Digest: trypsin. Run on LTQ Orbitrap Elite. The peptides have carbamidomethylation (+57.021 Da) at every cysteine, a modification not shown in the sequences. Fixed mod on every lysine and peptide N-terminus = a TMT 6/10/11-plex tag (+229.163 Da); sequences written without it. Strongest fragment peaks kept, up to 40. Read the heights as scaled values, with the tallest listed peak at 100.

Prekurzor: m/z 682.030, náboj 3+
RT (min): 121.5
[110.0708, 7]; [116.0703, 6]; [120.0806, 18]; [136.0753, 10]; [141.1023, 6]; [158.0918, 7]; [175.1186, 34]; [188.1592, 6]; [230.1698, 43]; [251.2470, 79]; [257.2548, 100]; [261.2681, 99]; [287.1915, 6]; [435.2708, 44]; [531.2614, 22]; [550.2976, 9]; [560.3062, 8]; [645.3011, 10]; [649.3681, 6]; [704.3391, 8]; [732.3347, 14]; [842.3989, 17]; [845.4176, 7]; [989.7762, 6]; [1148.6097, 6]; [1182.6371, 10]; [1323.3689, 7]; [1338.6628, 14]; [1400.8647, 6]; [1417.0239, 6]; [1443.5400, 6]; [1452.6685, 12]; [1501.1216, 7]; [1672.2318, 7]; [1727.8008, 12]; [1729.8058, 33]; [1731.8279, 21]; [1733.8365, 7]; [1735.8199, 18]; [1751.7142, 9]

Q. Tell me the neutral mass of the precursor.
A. Multiplying (m/z − 1.00728) by 3 gives a neutral mass of 2043.068 Da.

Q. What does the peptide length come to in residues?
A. Length: 13 residues.

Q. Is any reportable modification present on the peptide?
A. No.

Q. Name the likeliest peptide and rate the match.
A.
1. GEDNSLKYEDFIR [very strong]

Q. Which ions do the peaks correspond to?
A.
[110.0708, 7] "none"; [116.0703, 6] "none"; [120.0806, 18] "imm. F"; [136.0753, 10] "imm. Y"; [141.1023, 6] "none"; [158.0918, 7] "y1-NH3"; [175.1186, 34] "y1"; [188.1592, 6] "none"; [230.1698, 43] "cleaved tag"; [251.2470, 79] "none"; [257.2548, 100] "none"; [261.2681, 99] "none"; [287.1915, 6] "b1"; [435.2708, 44] "y3"; [531.2614, 22] "b3"; [550.2976, 9] "y4"; [560.3062, 8] "none"; [645.3011, 10] "b4"; [649.3681, 6] "none"; [704.3391, 8] "a5"; [732.3347, 14] "b5"; [842.3989, 17] "y6"; [845.4176, 7] "b6"; [989.7762, 6] "none"; [1148.6097, 6] "none"; [1182.6371, 10] "y7-NH3"; [1323.3689, 7] "none"; [1338.6628, 14] "none"; [1400.8647, 6] "none"; [1417.0239, 6] "none"; [1443.5400, 6] "none"; [1452.6685, 12] "none"; [1501.1216, 7] "none"; [1672.2318, 7] "none"; [1727.8008, 12] "none"; [1729.8058, 33] "none"; [1731.8279, 21] "none"; [1733.8365, 7] "none"; [1735.8199, 18] "none"; [1751.7142, 9] "none"

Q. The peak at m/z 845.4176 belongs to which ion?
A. The ion at m/z 845.4176 is b6, corresponding to the first 6 residues (GEDNSL), charge 1+.

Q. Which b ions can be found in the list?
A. b1, b3, b4, b5 and b6.

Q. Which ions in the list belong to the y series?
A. y1, y3, y4 and y6.